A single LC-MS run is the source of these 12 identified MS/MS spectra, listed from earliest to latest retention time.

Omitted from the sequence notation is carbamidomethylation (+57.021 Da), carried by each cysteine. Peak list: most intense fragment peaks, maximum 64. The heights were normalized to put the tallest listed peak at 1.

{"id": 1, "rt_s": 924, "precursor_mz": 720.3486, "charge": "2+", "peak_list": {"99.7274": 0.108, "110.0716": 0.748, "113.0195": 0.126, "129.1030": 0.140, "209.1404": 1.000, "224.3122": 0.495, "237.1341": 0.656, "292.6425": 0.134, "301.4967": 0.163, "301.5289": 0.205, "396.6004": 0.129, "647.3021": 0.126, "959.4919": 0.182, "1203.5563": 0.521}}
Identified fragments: 959.49 [y(9)], 1203.56 [y(11)], 237.13 [b(2)], 647.30 [b(12)(2+)], 129.10 [y(1)-18], 209.14 [a(2)], 110.07 [immonium H]
Match: HVEDGDRVEAGQK
Certainty: good
Theoretical neutral mass: 1438.6801 Da

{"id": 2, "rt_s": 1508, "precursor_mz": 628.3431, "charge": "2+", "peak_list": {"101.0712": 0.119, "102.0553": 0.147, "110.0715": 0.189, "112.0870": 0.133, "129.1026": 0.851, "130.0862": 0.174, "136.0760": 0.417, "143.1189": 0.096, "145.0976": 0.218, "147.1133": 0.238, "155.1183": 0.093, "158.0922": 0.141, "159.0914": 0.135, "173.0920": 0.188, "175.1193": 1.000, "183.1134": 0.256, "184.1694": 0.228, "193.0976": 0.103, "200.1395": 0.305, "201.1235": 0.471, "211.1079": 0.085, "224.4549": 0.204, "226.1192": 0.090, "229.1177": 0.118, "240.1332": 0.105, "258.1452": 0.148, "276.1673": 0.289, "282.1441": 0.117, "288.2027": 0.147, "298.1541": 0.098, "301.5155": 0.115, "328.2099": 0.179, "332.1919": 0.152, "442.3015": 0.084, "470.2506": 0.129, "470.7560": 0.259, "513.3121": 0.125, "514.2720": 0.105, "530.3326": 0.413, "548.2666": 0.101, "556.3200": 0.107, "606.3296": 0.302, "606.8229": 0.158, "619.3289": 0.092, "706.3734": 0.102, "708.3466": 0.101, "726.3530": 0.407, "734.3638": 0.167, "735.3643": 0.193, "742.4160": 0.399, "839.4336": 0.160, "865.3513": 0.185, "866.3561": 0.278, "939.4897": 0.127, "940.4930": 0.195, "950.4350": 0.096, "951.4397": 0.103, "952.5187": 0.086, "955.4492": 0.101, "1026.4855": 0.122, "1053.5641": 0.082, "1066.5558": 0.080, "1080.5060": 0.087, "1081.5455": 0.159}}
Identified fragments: 175.12 [y(1)], 530.33 [y(4)], 742.42 [y(6)], 173.09 [b(2)], 514.27 [b(5)], 726.35 [b(7)], 839.43 [b(8)], 952.52 [b(9)], 158.09 [y(1)-17], 1066.56 [y(9)-17], 226.12 [b(3)-18], 708.35 [b(7)-18], 145.10 [a(2)], 619.33 [parent-18(2+)], 102.06 [immonium E], 112.09 [immonium R-17]
Match: TAANRPDLIER
Certainty: firm
Theoretical neutral mass: 1254.6680 Da
Taxon: Streptomyces peucetius

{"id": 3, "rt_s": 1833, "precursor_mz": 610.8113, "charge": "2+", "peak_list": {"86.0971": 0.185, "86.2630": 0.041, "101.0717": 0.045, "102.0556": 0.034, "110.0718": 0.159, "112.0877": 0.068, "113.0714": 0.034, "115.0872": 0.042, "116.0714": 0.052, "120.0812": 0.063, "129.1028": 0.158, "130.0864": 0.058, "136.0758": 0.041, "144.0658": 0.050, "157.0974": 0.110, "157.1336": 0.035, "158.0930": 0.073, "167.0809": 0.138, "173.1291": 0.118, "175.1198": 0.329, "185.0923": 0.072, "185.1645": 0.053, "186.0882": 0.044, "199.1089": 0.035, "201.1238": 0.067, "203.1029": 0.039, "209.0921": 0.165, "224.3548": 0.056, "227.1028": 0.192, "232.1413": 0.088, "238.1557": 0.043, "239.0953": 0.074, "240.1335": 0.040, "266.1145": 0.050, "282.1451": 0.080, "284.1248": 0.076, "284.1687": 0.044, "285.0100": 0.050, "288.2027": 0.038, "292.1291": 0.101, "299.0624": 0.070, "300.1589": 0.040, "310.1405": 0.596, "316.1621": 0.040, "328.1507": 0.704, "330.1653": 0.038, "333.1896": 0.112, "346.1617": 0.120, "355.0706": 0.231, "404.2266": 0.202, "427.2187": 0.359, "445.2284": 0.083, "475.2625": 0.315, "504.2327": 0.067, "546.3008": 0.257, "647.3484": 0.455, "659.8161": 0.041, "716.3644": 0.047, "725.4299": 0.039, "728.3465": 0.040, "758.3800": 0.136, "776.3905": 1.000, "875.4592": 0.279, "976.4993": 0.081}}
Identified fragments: 175.12 [y(1)], 232.14 [y(2)], 333.19 [y(3)], 404.23 [y(4)], 475.26 [y(5)], 546.30 [y(6)], 647.35 [y(7)], 776.39 [y(8)], 875.46 [y(9)], 976.50 [y(10)], 144.07 [b(1)], 346.16 [b(3)], 445.23 [b(4)], 158.09 [y(1)-17], 316.16 [y(3)-17], 758.38 [y(8)-18], 227.10 [b(2)-18], 328.15 [b(3)-18], 427.22 [b(4)-18], 728.35 [b(7)-18], 116.07 [a(1)], 173.13 [internal-TV-28], 185.09 [internal-TT-18], 201.12 [internal-TV], 203.10 [internal-TT], 330.17 [internal-TVE], 102.06 [immonium E], 112.09 [immonium R-17]
Match: [Acetyl]-TTTVETAAATGR
Certainty: firm
Theoretical neutral mass: 1219.6044 Da
Taxon: Streptomyces peucetius

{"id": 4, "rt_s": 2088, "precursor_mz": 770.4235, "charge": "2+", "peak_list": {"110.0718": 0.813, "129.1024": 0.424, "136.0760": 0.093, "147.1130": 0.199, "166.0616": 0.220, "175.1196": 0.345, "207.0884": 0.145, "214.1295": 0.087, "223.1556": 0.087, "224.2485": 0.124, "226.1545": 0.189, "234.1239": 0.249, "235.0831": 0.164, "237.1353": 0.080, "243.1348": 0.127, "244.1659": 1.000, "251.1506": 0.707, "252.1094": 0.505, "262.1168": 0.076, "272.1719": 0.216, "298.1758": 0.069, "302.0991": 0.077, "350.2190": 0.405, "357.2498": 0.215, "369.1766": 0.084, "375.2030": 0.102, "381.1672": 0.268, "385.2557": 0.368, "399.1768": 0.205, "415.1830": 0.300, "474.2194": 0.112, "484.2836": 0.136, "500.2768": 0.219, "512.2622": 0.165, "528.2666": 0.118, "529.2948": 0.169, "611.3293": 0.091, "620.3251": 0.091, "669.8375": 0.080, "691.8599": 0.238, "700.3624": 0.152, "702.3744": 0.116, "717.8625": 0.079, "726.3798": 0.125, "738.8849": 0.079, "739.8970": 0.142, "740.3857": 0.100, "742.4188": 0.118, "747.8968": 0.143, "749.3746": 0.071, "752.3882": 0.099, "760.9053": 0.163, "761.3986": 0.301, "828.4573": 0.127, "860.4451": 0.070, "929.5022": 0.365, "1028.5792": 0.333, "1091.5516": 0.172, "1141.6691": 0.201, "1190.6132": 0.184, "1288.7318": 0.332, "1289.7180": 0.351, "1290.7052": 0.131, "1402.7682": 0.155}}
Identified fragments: 175.12 [y(1)], 272.17 [y(2)], 385.26 [y(3)], 700.36 [y(6)], 828.46 [y(7)], 929.50 [y(8)], 1028.58 [y(9)], 1288.73 [y(11)], 1402.77 [y(12)], 252.11 [b(2)], 399.18 [b(3)], 512.26 [b(4)], 611.33 [b(5)], 235.08 [b(2)-17], 381.17 [b(3)-18], 375.20 [internal-NFL], 110.07 [immonium H]
Match: HNFLVTKAEDIPR
Certainty: firm
Theoretical neutral mass: 1538.8205 Da

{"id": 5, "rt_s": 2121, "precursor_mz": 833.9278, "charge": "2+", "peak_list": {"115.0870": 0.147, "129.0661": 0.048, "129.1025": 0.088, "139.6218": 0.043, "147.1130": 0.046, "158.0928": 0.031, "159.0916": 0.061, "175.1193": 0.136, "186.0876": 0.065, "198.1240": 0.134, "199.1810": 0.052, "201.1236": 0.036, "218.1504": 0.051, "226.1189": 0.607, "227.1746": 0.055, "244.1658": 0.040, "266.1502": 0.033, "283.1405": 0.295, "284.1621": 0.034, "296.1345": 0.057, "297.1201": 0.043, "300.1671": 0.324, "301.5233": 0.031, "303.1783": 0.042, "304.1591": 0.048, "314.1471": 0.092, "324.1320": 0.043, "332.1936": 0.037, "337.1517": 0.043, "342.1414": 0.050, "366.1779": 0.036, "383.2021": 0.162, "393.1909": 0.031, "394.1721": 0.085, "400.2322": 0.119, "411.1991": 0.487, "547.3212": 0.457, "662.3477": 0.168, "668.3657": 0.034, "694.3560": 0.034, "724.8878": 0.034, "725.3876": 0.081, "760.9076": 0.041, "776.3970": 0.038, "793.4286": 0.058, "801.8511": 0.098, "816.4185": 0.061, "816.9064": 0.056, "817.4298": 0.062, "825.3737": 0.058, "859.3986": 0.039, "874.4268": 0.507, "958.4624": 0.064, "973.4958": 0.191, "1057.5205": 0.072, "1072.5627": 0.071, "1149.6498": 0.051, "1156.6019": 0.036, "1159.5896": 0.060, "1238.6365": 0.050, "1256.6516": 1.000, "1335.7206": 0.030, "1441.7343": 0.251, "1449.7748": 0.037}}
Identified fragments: 175.12 [y(1)], 547.32 [y(5)], 662.35 [y(6)], 874.43 [y(8)], 973.50 [y(9)], 1072.56 [y(10)], 1159.59 [y(11)], 1256.65 [y(12)], 1441.73 [y(14)], 226.12 [b(2)], 283.14 [b(3)], 411.20 [b(4)], 694.36 [b(7)], 793.43 [b(8)], 158.09 [y(1)-17], 1238.64 [y(12)-18], 393.19 [b(4)-18], 394.17 [b(4)-17], 776.40 [b(8)-17], 198.12 [a(2)], 383.20 [a(4)], 186.09 [internal-QG], 266.15 [internal-PSV-18], 284.16 [internal-PSV], 314.15 [internal-QGQ]
Match: PQGQPSVVPDDGLTTR
Certainty: firm
Theoretical neutral mass: 1665.8322 Da

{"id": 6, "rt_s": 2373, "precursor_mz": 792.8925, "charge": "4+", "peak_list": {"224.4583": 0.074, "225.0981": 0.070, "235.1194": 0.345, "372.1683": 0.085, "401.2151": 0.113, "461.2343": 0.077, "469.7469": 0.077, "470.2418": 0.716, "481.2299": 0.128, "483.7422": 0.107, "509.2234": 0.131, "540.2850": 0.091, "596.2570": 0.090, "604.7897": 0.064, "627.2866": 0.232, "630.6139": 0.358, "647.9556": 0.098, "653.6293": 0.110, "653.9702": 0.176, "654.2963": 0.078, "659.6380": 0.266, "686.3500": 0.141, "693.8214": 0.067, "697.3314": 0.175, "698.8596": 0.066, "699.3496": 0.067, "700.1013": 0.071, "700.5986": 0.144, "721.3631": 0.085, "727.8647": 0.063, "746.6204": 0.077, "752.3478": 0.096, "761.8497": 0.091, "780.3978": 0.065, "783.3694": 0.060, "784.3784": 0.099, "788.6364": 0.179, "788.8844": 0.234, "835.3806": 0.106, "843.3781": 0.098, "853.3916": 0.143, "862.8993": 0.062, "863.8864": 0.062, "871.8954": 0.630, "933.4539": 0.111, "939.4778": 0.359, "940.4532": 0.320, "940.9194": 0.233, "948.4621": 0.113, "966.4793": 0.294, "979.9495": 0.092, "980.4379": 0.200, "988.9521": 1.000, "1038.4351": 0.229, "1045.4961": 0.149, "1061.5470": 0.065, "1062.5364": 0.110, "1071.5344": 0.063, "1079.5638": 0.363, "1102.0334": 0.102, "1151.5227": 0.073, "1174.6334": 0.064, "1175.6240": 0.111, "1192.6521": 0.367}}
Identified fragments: 401.22 [y(3)], 939.48 [y(8)], 470.24 [y(8)(2+)], 604.79 [y(11)(2+)], 697.33 [y(13)(2+)], 761.85 [y(14)(2+)], 843.38 [y(15)(2+)], 871.90 [y(16)(2+)], 627.29 [y(17)(3+)], 988.95 [y(18)(2+)], 659.64 [y(18)(3+)], 1045.50 [y(19)(2+)], 1102.03 [y(20)(2+)], 700.10 [y(26)(4+)], 372.17 [b(3)], 509.22 [b(4)], 596.26 [b(5)], 752.35 [b(7)], 853.39 [b(8)], 966.48 [b(9)], 483.74 [b(9)(2+)], 1079.56 [b(10)], 540.29 [b(10)(2+)], 1192.65 [b(11)], 461.23 [y(8)-18(2+)], 862.90 [y(16)-18(2+)], 979.95 [y(18)-18(2+)], 980.44 [y(18)-17(2+)], 835.38 [b(8)-18], 948.46 [b(9)-18], 1061.55 [b(10)-18], 1062.54 [b(10)-17], 1174.63 [b(11)-18], 1175.62 [b(11)-17], 481.23 [a(4)], 788.64 [parent-17(4+)], 225.10 [internal-HS], 235.12 [internal-PH], 788.88 [parent-17(4+) 13C]
Match: WGQHSGVTLLLPHGYEGQGPDHSSARPER
Certainty: firm
Theoretical neutral mass: 3167.5285 Da
Taxon: Streptomyces peucetius

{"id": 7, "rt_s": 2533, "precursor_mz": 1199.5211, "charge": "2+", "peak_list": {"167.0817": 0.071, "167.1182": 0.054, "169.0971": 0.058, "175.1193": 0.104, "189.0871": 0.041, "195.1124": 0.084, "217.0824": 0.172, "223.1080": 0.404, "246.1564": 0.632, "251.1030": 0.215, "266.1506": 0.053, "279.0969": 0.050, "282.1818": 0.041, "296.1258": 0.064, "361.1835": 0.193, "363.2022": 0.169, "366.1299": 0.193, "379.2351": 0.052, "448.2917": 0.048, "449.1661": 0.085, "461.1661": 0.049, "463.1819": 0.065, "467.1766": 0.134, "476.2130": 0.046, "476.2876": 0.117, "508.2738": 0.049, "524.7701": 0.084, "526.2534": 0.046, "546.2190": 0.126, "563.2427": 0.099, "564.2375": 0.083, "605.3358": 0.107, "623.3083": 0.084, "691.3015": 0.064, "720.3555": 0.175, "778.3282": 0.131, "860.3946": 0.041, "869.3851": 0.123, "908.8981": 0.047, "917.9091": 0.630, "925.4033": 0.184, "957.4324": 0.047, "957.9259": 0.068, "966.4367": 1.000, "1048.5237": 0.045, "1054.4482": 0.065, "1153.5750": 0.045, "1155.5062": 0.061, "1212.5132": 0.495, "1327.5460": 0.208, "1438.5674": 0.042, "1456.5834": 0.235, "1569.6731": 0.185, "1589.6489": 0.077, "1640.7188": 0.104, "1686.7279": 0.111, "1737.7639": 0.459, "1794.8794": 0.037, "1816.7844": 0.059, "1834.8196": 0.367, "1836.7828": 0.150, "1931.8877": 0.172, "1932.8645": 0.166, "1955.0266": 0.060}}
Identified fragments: 175.12 [y(1)], 246.16 [y(2)], 361.18 [y(3)], 476.21 [y(4)], 563.24 [y(5)], 691.30 [y(6)], 778.33 [y(7)], 925.40 [y(8)], 1054.45 [y(9)], 1155.51 [y(10)], 1212.51 [y(11)], 1327.55 [y(12)], 1456.58 [y(13)], 1569.67 [y(14)], 1640.72 [y(15)], 1737.76 [y(16)], 869.39 [y(16)(2+)], 1834.82 [y(17)], 917.91 [y(17)(2+)], 1931.89 [y(18)], 966.44 [y(18)(2+)], 251.10 [b(2)], 366.13 [b(3)], 467.18 [b(4)], 564.24 [b(5)], 1438.57 [y(13)-18], 1816.78 [y(17)-18], 908.90 [y(17)-18(2+)], 957.43 [y(18)-18(2+)], 957.93 [y(18)-17(2+)], 449.17 [b(4)-18], 546.22 [b(5)-18], 223.11 [a(2)], 167.12 [internal-PP-28], 169.10 [internal-PA], 189.09 [internal-DT-28], 195.11 [internal-PP], 217.08 [internal-DT], 266.15 [internal-PPA], 279.10 [internal-YD], 282.18 [internal-PAL], 363.20 [internal-PPPA], 379.24 [internal-PPAL], 476.29 [internal-PPPAL], 508.27 [internal-PPALE], 526.25 [internal-PALED], 623.31 [internal-PPALED]
Match: SYDTPPPALEDGTEFSQSDDAR
Certainty: firm
Theoretical neutral mass: 2397.0244 Da

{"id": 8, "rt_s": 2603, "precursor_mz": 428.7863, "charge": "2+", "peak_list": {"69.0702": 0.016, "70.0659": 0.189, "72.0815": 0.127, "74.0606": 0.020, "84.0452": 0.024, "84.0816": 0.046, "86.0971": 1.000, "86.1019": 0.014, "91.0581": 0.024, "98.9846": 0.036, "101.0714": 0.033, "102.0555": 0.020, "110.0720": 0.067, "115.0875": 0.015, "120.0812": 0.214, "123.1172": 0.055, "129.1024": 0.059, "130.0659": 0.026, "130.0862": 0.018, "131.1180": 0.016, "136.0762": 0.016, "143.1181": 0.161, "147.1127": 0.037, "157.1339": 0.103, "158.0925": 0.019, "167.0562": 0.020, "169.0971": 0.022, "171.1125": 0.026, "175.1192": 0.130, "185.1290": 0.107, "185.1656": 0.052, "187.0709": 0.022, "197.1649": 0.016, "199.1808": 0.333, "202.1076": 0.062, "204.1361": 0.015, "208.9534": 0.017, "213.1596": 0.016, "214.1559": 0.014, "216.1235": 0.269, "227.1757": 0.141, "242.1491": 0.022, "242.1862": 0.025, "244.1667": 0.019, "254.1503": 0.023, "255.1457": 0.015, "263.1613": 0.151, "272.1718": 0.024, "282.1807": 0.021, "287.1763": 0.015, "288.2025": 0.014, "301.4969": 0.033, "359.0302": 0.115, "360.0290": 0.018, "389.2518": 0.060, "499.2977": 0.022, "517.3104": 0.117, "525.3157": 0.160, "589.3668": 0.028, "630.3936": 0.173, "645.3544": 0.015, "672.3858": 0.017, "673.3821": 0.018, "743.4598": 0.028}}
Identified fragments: 175.12 [y(1)], 288.20 [y(2)], 389.25 [y(3)], 517.31 [y(4)], 630.39 [y(5)], 227.18 [b(2)], 158.09 [y(1)-17], 499.30 [y(4)-18], 199.18 [a(2)], 214.16 [internal-LQ-28], 242.15 [internal-LQ], 74.06 [immonium T], 84.05 [immonium Q-17], 86.10 [immonium L/I], 101.07 [immonium Q]
Match: LLLQTLR
Certainty: firm
Theoretical neutral mass: 855.5542 Da

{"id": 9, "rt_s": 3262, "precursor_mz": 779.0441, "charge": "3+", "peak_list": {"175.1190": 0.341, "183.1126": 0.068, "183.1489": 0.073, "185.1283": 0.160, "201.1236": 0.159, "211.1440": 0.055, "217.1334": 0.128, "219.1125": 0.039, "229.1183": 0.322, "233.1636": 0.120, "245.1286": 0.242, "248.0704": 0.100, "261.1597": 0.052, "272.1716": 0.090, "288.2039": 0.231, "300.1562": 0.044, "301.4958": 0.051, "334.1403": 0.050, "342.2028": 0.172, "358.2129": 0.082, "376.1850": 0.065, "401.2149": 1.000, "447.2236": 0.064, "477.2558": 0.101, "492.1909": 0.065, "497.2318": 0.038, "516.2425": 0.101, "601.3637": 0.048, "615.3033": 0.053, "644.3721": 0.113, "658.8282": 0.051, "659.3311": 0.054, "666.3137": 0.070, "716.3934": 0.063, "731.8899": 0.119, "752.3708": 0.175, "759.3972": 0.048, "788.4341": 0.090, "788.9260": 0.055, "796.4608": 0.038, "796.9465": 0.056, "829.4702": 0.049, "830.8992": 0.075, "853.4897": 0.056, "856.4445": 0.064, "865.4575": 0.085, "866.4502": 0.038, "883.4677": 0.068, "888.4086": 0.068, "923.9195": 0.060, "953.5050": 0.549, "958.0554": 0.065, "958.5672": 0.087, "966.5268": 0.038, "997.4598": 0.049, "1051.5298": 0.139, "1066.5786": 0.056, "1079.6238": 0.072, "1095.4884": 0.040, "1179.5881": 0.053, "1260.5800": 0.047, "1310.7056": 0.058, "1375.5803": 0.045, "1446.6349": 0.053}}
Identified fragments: 175.12 [y(1)], 401.21 [y(3)], 516.24 [y(4)], 615.30 [y(5)], 752.37 [y(6)], 865.46 [y(7)], 1051.53 [y(8)], 1179.59 [y(9)], 658.83 [y(10)(2+)], 830.90 [y(14)(2+)], 888.41 [y(15)(2+)], 923.92 [y(16)(2+)], 997.46 [y(17)(2+)], 229.12 [b(2)], 342.20 [b(3)], 201.12 [a(2)], 219.11 [internal-FA], 233.16 [internal-LF-28], 261.16 [internal-LF], 334.14 [internal-FAD], 376.19 [internal-DLF], 447.22 [internal-DLFA], 659.33 [y(10)(2+) 13C]
Match: IDLFADATGDHQWIHVDPER
Certainty: firm
Theoretical neutral mass: 2334.1029 Da
Taxon: Streptomyces peucetius

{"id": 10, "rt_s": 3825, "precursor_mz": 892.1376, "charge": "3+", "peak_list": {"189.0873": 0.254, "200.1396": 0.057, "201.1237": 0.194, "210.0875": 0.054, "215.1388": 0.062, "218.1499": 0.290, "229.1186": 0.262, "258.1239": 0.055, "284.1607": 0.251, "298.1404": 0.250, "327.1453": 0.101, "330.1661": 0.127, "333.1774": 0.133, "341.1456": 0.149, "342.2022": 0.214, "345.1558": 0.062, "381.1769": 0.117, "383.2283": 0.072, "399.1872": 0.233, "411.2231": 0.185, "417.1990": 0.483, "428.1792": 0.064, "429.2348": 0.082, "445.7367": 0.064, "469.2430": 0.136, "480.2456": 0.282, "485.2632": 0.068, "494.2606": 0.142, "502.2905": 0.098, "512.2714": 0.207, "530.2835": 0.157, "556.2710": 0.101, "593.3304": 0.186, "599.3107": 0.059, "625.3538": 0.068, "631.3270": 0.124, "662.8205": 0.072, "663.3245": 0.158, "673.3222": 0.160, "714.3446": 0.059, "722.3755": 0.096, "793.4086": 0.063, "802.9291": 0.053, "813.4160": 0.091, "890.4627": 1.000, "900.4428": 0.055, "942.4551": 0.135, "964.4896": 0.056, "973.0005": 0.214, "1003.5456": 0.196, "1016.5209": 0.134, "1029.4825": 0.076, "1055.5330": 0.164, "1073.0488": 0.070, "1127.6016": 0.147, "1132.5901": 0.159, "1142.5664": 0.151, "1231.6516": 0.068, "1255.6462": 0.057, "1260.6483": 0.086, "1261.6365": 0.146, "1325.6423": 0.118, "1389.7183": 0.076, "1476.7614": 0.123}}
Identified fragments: 218.15 [y(2)], 333.18 [y(3)], 480.25 [y(4)], 593.33 [y(5)], 722.38 [y(6)], 793.41 [y(7)], 890.46 [y(8)], 445.74 [y(8)(2+)], 1003.55 [y(9)], 1132.59 [y(10)], 1231.65 [y(11)], 1389.72 [y(13)], 1476.76 [y(14)], 802.93 [y(15)(2+)], 973.00 [y(19)(2+)], 1016.52 [y(20)(2+)], 1073.05 [y(21)(2+)], 189.09 [b(2)], 417.20 [b(4)], 530.28 [b(5)], 200.14 [y(2)-18], 201.12 [y(2)-17], 964.49 [y(19)-17(2+)], 284.16 [b(3)-18], 399.19 [b(4)-18], 512.27 [b(5)-18], 625.35 [b(6)-18], 1255.65 [b(25)-18(2+)], 502.29 [a(5)], 215.14 [internal-TI], 229.12 [internal-ID], 298.14 [internal-PAE], 330.17 [internal-TID], 341.15 [internal-PAGD], 342.20 [internal-IDI], 411.22 [internal-ELPA], 429.23 [internal-DILS], 469.24 [internal-PAGDK], 556.27 [internal-PAGDKS], 673.32 [internal-PAEIFD]
Match: STIDILSPAGDKSGTVELPAEIFDAK
Certainty: firm
Theoretical neutral mass: 2673.3749 Da
Taxon: Streptomyces peucetius

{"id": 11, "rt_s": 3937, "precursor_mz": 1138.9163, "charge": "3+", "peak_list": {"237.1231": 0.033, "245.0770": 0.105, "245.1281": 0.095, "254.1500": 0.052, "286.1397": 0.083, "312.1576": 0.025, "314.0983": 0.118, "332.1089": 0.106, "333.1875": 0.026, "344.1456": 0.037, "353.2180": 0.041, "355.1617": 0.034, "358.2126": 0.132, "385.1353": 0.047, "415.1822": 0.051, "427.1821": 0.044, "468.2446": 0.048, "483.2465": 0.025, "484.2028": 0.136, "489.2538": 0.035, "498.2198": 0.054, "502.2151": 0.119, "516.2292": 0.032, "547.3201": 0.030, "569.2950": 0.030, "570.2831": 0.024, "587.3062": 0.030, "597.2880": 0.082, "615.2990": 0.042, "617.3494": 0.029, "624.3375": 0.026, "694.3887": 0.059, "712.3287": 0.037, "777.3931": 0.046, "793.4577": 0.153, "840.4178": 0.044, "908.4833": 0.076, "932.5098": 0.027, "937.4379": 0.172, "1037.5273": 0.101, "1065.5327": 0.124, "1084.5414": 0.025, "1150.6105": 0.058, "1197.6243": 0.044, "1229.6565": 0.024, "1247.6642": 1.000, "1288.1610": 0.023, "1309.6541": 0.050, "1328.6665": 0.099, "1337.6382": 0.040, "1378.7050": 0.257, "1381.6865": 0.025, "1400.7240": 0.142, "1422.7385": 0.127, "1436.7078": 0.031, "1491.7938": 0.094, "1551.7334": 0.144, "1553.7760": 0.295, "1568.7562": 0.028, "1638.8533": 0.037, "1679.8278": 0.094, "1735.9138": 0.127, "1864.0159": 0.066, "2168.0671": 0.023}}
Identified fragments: 333.19 [y(3)], 547.32 [y(5)], 694.39 [y(6)], 793.46 [y(7)], 908.48 [y(8)], 1037.53 [y(9)], 1150.61 [y(10)], 1247.66 [y(11)], 624.34 [y(11)(2+)], 1378.71 [y(12)], 1491.79 [y(13)], 1638.85 [y(14)], 1735.91 [y(15)], 1864.02 [y(16)], 932.51 [y(16)(2+)], 1288.16 [y(22)(2+)], 1400.72 [y(24)(2+)], 286.14 [b(3)], 415.18 [b(4)], 502.22 [b(5)], 615.30 [b(6)], 840.42 [b(8)], 1337.64 [b(12)], 1436.71 [b(13)], 1551.73 [b(14)], 1679.83 [b(15)], 2168.07 [b(19)], 1084.54 [b(19)(2+)], 1229.66 [y(11)-18], 484.20 [b(5)-18], 597.29 [b(6)-18], 587.31 [a(6)], 245.08 [internal-DE], 245.13 [internal-PF], 314.10 [internal-DES-18], 332.11 [internal-DES], 344.15 [internal-VDE], 355.16 [internal-QPE], 358.21 [internal-PFL], 489.25 [internal-PFLM], 712.33 [internal-PERDVD]
Match: AVDESIPQPERDVDKPFLMPIEDVFTITGR
Certainty: firm
Theoretical neutral mass: 3413.7177 Da
Taxon: Streptomyces peucetius

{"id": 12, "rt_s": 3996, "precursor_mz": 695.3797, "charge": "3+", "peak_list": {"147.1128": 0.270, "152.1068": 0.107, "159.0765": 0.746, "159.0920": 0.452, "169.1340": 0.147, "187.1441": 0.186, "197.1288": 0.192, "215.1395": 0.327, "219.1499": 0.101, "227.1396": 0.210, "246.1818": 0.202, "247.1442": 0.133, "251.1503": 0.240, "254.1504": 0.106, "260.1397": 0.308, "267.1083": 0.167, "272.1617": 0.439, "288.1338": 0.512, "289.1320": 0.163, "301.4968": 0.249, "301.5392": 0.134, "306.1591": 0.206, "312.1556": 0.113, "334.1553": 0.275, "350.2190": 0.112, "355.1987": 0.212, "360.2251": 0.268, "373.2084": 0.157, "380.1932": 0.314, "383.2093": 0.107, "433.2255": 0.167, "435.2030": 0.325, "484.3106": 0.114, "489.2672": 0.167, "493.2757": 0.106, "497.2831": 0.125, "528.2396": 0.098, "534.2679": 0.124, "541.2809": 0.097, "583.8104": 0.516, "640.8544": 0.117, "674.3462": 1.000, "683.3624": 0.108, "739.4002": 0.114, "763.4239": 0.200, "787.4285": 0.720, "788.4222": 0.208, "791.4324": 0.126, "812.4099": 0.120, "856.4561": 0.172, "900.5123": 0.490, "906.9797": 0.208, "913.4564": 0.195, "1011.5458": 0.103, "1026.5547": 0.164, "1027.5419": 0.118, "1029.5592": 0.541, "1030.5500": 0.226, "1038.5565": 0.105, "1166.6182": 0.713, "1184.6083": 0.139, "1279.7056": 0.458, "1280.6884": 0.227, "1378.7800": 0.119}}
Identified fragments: 147.11 [y(1)], 246.18 [y(2)], 360.23 [y(3)], 489.27 [y(4)], 674.35 [y(6)], 787.43 [y(7)], 900.51 [y(8)], 1029.56 [y(9)], 1166.62 [y(10)], 583.81 [y(10)(2+)], 1279.71 [y(11)], 1378.78 [y(12)], 763.42 [y(13)(2+)], 856.46 [y(14)(2+)], 906.98 [y(15)(2+)], 159.08 [b(2)], 272.16 [b(3)], 373.21 [b(4)], 1184.61 [b(10)], 1011.55 [y(9)-18], 254.15 [b(3)-18], 355.20 [b(4)-18], 541.28 [b(5)-18], 187.14 [internal-LT-28], 197.13 [internal-LT-18], 215.14 [internal-LT], 219.15 [internal-FV-28], 247.14 [internal-FV], 251.15 [internal-LH], 260.14 [internal-TW-28], 267.11 [internal-HE], 288.13 [internal-TW], 306.16 [internal-WF-28], 334.16 [internal-WF], 350.22 [internal-VLH], 380.19 [internal-LHE], 433.23 [internal-WFV], 435.20 [internal-TWF], 493.28 [internal-LHEL], 534.27 [internal-TWFV], 159.09 [immonium W]
Match: SALTWFVLHELLGQENVK
Certainty: firm
Theoretical neutral mass: 2083.1102 Da
Taxon: Streptomyces peucetius

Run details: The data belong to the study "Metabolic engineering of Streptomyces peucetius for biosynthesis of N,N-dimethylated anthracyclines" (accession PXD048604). Taxon: Streptomyces peucetius subsp. caesius. Proteins were subjected to digestion with trypsin. Peptides were fragmented with HCD and the spectra were recorded on Q Exactive HF.